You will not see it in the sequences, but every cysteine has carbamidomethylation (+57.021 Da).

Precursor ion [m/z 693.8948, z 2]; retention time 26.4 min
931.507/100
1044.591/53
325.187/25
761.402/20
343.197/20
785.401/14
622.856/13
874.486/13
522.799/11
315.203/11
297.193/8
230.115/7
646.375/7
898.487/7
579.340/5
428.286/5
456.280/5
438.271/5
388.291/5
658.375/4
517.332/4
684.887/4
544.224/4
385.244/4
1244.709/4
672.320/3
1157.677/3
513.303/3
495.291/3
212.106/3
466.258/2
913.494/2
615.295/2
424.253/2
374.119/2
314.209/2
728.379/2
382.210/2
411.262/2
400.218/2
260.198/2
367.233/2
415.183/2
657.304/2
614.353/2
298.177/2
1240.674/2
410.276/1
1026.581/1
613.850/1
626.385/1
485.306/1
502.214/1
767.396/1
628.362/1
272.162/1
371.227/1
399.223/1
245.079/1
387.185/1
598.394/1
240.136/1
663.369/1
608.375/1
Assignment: AASIIGIDEEKIK - 0.99
Chemical formula: C61H107N15O21
Mass error: -1.1 ppm
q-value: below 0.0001
Measured neutral mass: 1385.775 Da
Peak identities:
931.507/100 y8
1044.591/53 y9
325.187/25 b4-H2O
761.402/20 y6
343.197/20 b4
785.401/14 ?
622.856/13 y11^2
874.486/13 y7
522.799/11 y9^2
315.203/11 a4
297.193/8 ?
230.115/7 b3
646.375/7 y5
898.487/7 ?
579.340/5 y10^2
428.286/5 a5
456.280/5 b5
438.271/5 b5-H2O
388.291/5 y3
658.375/4 y12^2
517.332/4 y4
684.887/4 parent-H2O^2
544.224/4 ?
385.244/4 ASII internal
1244.709/4 y11
672.320/3 ?
1157.677/3 y10
513.303/3 b6
495.291/3 b6-H2O
212.106/3 b3-H2O
466.258/2 y8^2
913.494/2 y8-H2O
615.295/2 ?
424.253/2 ?
374.119/2 DEE internal
314.209/2 SII internal
728.379/2 ?
382.210/2 ?
411.262/2 ?
400.218/2 ?
260.198/2 y2
367.233/2 ?
415.183/2 GIDE internal
657.304/2 ?
614.353/2 y11-H2O^2 13C
298.177/2 ?
1240.674/2 b12
410.276/1 ?
1026.581/1 y9-H2O
613.850/1 y11-H2O^2
626.385/1 b7
485.306/1 a6
502.214/1 DEEK internal
767.396/1 ?
628.362/1 y5-H2O
272.162/1 ASI internal
371.227/1 EKI internal
399.223/1 IGID internal
245.079/1 DE internal
387.185/1 EEK internal
598.394/1 a7
240.136/1 ?
663.369/1 ?
608.375/1 b7-H2O

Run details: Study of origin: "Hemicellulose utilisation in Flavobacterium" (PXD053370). The sample comes from Flavobacterium sp. F52. Experimental condition: strain: DSM2064 (UW101); material: whole cells; medium: minimal A medium with xyloglucan. enzyme=trypsin. What were the spectra measured on? Orbitrap Fusion.